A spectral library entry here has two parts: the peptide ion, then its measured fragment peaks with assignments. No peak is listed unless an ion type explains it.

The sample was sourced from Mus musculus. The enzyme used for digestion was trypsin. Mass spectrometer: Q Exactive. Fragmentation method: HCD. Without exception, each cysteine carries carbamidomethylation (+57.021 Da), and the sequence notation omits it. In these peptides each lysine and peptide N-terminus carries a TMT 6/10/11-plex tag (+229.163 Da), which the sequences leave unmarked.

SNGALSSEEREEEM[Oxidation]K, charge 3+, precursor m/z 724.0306
102.055 ... 1158 "immonium E"
230.171 ... 7091 "tag ion"
317.204 ... 1069 "b1"
376.276 ... 2230 "y1"
403.247 ... 854 "a2"
459.314 ... 2475 "y2-64"
488.265 ... 471 "b3"
559.304 ... 1789 "b4"
588.357 ... 1046 "y3-64"
630.820 ... 742 "b10^2+"
672.388 ... 1448 "b5"
702.696 ... 10000 "precursor-64^3+"
718.355 ... 404 "precursor-17^3+"
759.419 ... 390 "b6"
759.865 ... 838 "b12^2+"
824.388 ... 374 "b13^2+"
828.439 ... 843 "b7-18"
846.440 ... 1043 "y5-64"
Confidence: 99%

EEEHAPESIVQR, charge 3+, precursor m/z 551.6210
102.056 ... 911 "immonium E"
110.072 ... 10000 "immonium H"
158.093 ... 428 "y1-17"
175.119 ... 3002 "y1"
199.108 ... 1701 "internal PE-28"
227.103 ... 1252 "internal PE"
230.171 ... 3606 "tag ion"
286.151 ... 751 "y2-17"
296.124 ... 283 "internal PES-18"
314.135 ... 937 "internal PES"
331.218 ... 769 "a1"
359.213 ... 1570 "b1"
368.677 ... 483 "b4-18^2+"
377.682 ... 3957 "b4^2+"
402.246 ... 758 "y3"
414.732 ... 517 "y7^2+"
460.263 ... 979 "a2"
488.256 ... 3305 "b2"
515.328 ... 277 "y4"
589.304 ... 1965 "a3"
602.363 ... 3465 "y5"
617.299 ... 7694 "b3"
713.393 ... 593 "y6-18"
726.363 ... 558 "a4"
731.408 ... 1017 "y6"
754.360 ... 1130 "b4"
828.458 ... 2611 "y7"
Confidence: 99%

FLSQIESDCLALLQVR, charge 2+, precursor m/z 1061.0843
101.072 ... 238 "immonium Q"
112.087 ... 251 "immonium R-17"
120.081 ... 334 "immonium F"
158.093 ... 704 "y1-17"
175.119 ... 2153 "y1"
230.170 ... 10000 "tag ion"
242.150 ... 557 "internal QI"
257.161 ... 453 "y2-17"
274.188 ... 486 "y2"
345.159 ... 479 "internal CLA"
349.244 ... 3406 "a1"
355.234 ... 243 "internal LLQ"
363.097 ... 283 "internal SDC"
377.239 ... 7393 "b1"
385.219 ... 227 "y3-17"
402.246 ... 536 "y3"
462.328 ... 1287 "a2"
490.323 ... 3269 "b2"
515.331 ... 615 "y4"
549.360 ... 431 "a3"
559.345 ... 667 "b3-18"
577.355 ... 2036 "b3"
628.415 ... 560 "y5"
677.419 ... 882 "a4"
687.404 ... 778 "b4-18"
699.452 ... 502 "y6"
705.414 ... 3157 "b4"
790.503 ... 302 "a5"
812.538 ... 272 "y7"
818.498 ... 1638 "b5"
947.540 ... 1220 "b6"
972.567 ... 2556 "y8"
1034.570 ... 237 "b7"
1149.599 ... 702 "b8"
1174.627 ... 842 "y10"
1303.669 ... 767 "y11"
1309.630 ... 252 "b9"
1310.639 ... 290 "b9 isotope"
1416.757 ... 445 "y12"
1417.752 ... 584 "y12 isotope"
1493.747 ... 338 "b11"
1631.843 ... 462 "y14"
1632.845 ... 690 "y14 isotope"
1744.924 ... 242 "y15"
1745.933 ... 350 "y15 isotope"
Confidence: 99%

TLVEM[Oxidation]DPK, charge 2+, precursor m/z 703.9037
102.056 ... 273 "immonium E"
104.053 ... 762 "immonium M"
230.171 ... 5874 "tag ion"
303.223 ... 706 "a1"
331.218 ... 2245 "b1"
376.276 ... 1995 "y1"
416.308 ... 417 "a2"
426.292 ... 274 "b2-18"
444.302 ... 1598 "b2"
473.329 ... 10000 "y2"
515.376 ... 556 "a3"
543.372 ... 1086 "b3"
644.419 ... 261 "a4"
671.904 ... 1147 "precursor-64^2+"
672.409 ... 1611 "b4"
755.453 ... 313 "b5-64"
800.436 ... 190 "y5-64"
870.478 ... 3113 "b6-64"
934.475 ... 268 "b6"
Confidence: 99%